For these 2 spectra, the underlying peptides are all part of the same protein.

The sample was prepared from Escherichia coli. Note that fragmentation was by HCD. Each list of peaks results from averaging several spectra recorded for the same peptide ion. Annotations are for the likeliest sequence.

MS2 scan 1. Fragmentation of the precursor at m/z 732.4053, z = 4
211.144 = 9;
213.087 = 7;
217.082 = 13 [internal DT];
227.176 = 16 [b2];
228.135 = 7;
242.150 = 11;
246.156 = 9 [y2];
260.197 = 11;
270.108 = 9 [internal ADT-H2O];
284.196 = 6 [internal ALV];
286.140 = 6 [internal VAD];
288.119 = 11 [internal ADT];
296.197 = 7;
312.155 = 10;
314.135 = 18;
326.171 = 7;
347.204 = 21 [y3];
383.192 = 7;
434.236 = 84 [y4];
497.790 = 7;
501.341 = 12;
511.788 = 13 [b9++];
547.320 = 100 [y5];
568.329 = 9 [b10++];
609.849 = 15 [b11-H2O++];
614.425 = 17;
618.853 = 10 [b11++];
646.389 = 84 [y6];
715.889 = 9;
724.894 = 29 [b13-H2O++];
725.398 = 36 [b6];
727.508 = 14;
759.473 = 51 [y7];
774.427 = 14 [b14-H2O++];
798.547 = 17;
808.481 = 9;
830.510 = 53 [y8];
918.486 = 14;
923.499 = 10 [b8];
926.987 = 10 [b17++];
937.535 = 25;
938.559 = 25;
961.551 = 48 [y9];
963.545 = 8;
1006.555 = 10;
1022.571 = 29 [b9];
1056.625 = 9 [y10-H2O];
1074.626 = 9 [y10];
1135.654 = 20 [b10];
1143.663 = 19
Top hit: ILLM(ox)HTPTVLTETVADTLMALVLSTAR, probability 99%

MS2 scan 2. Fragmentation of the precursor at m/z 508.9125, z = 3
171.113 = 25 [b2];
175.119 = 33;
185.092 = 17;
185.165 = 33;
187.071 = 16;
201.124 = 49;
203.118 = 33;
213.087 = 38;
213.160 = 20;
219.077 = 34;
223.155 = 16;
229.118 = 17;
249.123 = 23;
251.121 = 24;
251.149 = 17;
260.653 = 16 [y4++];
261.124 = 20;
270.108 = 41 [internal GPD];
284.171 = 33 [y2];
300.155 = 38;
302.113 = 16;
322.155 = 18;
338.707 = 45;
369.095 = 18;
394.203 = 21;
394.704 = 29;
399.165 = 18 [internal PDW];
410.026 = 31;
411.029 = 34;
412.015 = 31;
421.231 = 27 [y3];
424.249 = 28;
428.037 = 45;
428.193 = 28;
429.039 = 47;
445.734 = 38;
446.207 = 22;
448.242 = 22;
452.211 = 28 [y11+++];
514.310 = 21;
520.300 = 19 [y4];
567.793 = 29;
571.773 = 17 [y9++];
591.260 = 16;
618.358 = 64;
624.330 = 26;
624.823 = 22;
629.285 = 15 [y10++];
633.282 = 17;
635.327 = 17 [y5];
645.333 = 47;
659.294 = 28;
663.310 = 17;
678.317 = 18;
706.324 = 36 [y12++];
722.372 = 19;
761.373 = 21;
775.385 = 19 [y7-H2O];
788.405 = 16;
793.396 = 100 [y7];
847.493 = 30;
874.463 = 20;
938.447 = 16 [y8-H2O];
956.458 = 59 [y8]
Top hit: IGPDWYGTDVHHK, probability 99%

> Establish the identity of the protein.
Glyoxylate/hydroxypyruvate reductase B (ghrB, P37666).

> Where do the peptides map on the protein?
ILLMHTPTVLTETVADTLMALVLSTAR (90-116), IGPDWYGTDVHHK (134-146).

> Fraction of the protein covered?
40/324 residues (12%).